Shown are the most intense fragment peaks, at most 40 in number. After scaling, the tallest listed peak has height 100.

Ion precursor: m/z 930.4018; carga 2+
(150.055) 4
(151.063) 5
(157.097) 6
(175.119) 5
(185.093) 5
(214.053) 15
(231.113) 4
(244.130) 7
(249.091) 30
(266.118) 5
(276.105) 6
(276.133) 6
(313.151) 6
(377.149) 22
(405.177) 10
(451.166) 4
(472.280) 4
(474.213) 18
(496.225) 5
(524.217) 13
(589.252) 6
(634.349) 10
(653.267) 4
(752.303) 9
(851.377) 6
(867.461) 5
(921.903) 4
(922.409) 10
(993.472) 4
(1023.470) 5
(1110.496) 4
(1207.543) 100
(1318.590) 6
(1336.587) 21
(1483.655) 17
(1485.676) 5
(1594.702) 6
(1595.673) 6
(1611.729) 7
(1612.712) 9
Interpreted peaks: 175.119 y1, 185.093 b2-CH4SO, 249.091 b2, 276.133 internal-QF, 313.151 b3-CH4SO, 377.149 b3, 405.177 internal-QFE, 474.213 y3, 496.225 a4, 524.217 b4, 653.267 b5, 752.303 y5, 851.377 y6, 922.409 y7, 1023.470 y8, 1110.496 y9, 1207.543 y10, 1318.590 y11-H2O, 1336.587 y11, 1483.655 y12, 1594.702 y13-NH3, 1611.729 y13
Call: TM[+15.9949]QFEPSTAVYDAC[+125.0477]R - fairly high

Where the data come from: The material is from Homo sapiens. The sample was digested using trypsin. The peptide ions were fragmented by HCD; the mass spectrometer was Q Exactive Plus.